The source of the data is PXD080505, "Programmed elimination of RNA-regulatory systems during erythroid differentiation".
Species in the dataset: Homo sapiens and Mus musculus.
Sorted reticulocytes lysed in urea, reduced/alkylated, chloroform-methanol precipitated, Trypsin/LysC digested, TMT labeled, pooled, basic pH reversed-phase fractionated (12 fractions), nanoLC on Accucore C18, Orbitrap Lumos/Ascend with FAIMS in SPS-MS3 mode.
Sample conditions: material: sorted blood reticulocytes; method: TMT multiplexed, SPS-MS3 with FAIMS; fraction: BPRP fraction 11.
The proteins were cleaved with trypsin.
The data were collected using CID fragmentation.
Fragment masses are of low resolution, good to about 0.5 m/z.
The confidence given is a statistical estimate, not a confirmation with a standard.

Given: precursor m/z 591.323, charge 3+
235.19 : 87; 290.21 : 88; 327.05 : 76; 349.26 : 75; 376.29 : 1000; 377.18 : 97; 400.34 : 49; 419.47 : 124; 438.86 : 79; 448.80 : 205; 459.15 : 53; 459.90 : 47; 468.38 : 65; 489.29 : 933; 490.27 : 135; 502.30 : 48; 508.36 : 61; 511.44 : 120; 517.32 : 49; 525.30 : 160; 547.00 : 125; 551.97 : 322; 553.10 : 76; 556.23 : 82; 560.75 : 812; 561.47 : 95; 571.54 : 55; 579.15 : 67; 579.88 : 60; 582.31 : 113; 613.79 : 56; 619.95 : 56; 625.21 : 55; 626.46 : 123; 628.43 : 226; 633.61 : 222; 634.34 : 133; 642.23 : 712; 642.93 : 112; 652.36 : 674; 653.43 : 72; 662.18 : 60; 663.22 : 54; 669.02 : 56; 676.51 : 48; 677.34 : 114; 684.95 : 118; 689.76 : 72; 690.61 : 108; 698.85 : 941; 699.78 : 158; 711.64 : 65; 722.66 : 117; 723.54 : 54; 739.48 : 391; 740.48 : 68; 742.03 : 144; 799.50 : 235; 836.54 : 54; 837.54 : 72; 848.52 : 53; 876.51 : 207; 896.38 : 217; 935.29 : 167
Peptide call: EEQHQLAVNAYLK[TMT6plex], 99%
Chemical formula: C76[13C]4H127N20[15N]O24
Theoretical neutral mass: 1770.9467 Da
Intensity explained: 54%
Bond coverage: 6 of 12
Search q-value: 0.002
Protein: Eukaryotic translation initiation factor 3 subunit A (Eif3a, P23116)
Protein positions: 547-559
Fragment assignments: 376.29 [y1], 698.85 [b12^2], 489.29 [y2], 560.75 [b10^2 or y8^2], 642.23 [b11^2], 652.36 [y3], 935.29 [b8], 525.30 [b9^2], 490.27 [y2 isotope], 634.34 [y3-H2O or b5-H2O], 419.47 [y5^2], 377.18 [y1 isotope], 653.43 [y3 isotope], 837.54 [y5], 468.38 [b8^2], 836.54 [b7]